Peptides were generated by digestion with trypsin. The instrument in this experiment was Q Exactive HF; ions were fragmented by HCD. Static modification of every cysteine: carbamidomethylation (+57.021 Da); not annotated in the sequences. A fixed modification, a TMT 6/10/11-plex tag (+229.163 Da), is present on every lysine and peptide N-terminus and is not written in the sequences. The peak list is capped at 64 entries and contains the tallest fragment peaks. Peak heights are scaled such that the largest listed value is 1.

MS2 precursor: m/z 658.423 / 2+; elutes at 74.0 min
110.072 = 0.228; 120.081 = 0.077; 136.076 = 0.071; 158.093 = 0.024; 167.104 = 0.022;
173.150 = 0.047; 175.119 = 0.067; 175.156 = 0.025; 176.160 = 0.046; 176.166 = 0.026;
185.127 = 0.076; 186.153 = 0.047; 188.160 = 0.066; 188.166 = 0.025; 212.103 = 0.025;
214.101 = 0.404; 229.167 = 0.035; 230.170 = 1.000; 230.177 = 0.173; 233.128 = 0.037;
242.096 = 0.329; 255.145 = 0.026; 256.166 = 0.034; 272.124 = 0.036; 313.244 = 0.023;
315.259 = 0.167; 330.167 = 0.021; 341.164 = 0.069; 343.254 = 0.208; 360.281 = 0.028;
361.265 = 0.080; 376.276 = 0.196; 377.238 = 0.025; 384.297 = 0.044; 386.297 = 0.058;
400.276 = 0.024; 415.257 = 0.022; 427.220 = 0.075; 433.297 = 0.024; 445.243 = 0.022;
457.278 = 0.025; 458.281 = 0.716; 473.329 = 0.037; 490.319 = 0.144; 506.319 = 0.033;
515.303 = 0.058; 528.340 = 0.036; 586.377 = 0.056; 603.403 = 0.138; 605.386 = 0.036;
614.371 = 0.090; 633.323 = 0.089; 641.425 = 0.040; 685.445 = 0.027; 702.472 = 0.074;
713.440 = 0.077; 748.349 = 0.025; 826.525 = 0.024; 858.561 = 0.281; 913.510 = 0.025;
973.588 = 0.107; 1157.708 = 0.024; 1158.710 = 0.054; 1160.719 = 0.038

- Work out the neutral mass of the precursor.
  Multiplying (m/z − 1.00728) by 2 gives a neutral mass of 1314.831 Da.

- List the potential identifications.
  LN[+0.9840]GVVLNK
Match confidence: 0.99

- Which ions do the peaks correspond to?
  376.276 y1 +K, 490.319 y2 +N, 603.403 y3 +L, 702.472 y4 +V, 858.561 y6 +GV, 973.588 y7 +N[+0.9840], 343.254 b1 +L, 458.281 b2 +N[+0.9840], 515.303 b3 +G, 614.371 b4 +V, 713.440 b5 +V, 826.525 b6 +L, 586.377 y3-NH3, 685.445 y4-NH3, 315.259 a1, 256.166 internal GVV, 272.124 internal N[+0.9840]GV, 230.170 cleaved tag

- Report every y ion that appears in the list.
  y1, y2, y3, y4, y6 and y7.

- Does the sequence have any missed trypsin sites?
  None.

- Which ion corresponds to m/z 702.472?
  The peak at m/z 702.472 belongs to y4, i.e. the last 4 residues (VLNK), charge 1+.

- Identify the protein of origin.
  Solute carrier family 12 member 7 (SLC12A7, Q9Y666), residues 1023 to 1030.